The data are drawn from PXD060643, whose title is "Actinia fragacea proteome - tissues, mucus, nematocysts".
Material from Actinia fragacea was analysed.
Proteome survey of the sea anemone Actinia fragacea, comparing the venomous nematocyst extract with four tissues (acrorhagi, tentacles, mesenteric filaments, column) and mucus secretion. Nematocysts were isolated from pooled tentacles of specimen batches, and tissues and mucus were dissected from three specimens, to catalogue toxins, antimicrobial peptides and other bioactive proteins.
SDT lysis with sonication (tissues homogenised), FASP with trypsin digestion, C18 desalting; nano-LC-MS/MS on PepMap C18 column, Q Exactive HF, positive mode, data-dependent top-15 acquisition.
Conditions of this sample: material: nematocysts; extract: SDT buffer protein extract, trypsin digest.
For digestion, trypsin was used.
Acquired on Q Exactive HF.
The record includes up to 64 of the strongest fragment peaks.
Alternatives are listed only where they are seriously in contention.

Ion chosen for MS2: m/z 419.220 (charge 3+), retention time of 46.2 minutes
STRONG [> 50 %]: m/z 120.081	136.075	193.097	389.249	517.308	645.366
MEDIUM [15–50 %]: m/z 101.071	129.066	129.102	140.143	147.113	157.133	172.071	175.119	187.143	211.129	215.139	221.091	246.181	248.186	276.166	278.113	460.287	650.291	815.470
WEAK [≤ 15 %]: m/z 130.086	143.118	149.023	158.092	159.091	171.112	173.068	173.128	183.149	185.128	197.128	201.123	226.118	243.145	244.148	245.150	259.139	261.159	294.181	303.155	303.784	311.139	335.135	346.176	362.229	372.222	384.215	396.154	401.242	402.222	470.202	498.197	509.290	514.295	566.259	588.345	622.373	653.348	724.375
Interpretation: GYGYGLGAGALTR
Est. probability: 0.99
Other possibilities: none
Mods: none
Formula: C56H86N16O17
Monoisotopic mass: 1254.6357 Da
Bond coverage: 11 of 12
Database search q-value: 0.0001
Protein match: Cysteine and glycine-rich protein 1-like (LOC116306377, A0A6P8IYN5)
Fragment annotation:
int(GA-CO) 101.071
int(GA) 129.066
imm(Y) 136.075
int(GL-CO) 143.118
int(AL-CO) 157.133
y1-NH3 158.092
int(GL) 171.112
y1 175.119
int(AL) 185.128
int(LT-CO) 187.143
a2 193.097
int(LT-H2O) 197.128
int(LT) 215.139
b2 221.091
y2-NH3 259.139
y2 276.166
b3 278.113
y3-NH3 372.222
y3 389.249
y4 460.287
a5 470.202
b5 498.197
y5 517.308
y6 588.345
y7 645.366
b7-H2O 650.291
y9 815.470